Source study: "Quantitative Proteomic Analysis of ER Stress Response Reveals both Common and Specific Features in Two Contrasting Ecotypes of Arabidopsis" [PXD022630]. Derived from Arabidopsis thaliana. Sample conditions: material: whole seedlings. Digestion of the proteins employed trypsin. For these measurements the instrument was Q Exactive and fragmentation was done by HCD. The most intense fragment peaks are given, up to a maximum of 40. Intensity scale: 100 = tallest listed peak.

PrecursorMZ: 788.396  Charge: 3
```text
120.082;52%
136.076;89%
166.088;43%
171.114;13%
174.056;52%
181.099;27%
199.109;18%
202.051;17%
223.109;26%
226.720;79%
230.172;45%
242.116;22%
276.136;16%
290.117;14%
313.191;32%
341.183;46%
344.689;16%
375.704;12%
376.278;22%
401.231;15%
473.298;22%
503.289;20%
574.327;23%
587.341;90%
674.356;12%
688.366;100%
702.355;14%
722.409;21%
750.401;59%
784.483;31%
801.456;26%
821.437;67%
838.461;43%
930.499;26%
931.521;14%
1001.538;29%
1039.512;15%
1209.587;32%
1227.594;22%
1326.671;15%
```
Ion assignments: 166.09: y1, 503.29: b3, 574.33: b4, 688.37: b5, 801.46: b6, 930.50: b7, 1001.54: b8, 276.14: y2-H2O, 120.08: Imm-F, 136.08: Imm-Y, 230.17: tag ion
Call: [TMT6plex]-AMAANLEALGYSPEM[Oxidation]QFQF, fairly high
Monoisotopic mass: 2362.1176 Da
Cleavages seen: 7 of 18
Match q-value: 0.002
Order not fixed by the main ion series: A1-A3, L9-Q18